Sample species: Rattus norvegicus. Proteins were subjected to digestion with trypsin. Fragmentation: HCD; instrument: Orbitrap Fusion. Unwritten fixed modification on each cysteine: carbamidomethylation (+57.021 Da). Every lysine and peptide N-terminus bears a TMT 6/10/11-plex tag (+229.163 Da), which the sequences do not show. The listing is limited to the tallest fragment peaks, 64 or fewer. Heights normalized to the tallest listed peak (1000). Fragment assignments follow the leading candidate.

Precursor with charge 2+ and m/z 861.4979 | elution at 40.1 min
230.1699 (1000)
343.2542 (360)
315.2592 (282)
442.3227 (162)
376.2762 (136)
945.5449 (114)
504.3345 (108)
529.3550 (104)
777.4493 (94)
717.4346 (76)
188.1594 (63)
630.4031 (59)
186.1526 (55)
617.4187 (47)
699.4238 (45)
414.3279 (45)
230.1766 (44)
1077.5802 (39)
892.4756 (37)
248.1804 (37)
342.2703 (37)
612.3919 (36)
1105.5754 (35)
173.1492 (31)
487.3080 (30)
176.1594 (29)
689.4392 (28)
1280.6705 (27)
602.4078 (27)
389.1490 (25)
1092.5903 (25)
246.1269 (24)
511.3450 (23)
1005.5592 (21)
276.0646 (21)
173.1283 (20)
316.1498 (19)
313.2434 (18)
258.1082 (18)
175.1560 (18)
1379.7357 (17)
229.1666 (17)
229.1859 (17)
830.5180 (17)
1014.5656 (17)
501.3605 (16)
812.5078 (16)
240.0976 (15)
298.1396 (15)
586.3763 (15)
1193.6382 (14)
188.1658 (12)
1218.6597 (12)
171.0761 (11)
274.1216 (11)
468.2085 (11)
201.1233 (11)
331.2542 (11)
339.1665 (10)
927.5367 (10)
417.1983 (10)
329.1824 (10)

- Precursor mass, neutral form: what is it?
  1720.981 Da, obtained as 2 × (m/z − 1.00728).

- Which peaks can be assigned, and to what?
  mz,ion
173.13,int SL-CO
201.12,int SL
230.17,cleaved tag
246.13,int CL-CO
274.12,int CL
276.06,int DC
298.14,int SLD-H2O
315.26,a1+
316.15,int SLD
343.25,b1+
376.28,y1+
389.15,int LDC
414.33,a2+
417.20,int TSLD
442.32,b2+
487.31,y2-NH3+
501.36,a3+
504.33,y2+
511.35,b3-H2O+
529.36,b3+
602.41,a4+
612.39,b4-H2O+
617.42,y3+
630.40,b4+
689.44,a5+
699.42,b5-H2O+
717.43,b5+
777.45,y4+
812.51,b6-H2O+
830.52,b6+
892.48,y5+
927.54,b7-H2O+
945.54,b7+
1005.56,y6+
1077.58,a8+
1092.59,y7+
1105.58,b8+
1193.64,y8+
1218.66,b9+
1280.67,y9+
1379.74,y10+

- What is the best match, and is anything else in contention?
  1) IVSTSLDCLQK (99%)

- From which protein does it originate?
  Brefeldin A-inhibited guanine nucleotide-exchange protein 1 (Arfgef1, D4A631), residues 95 to 105 (not unique: other genes encoding it, 1).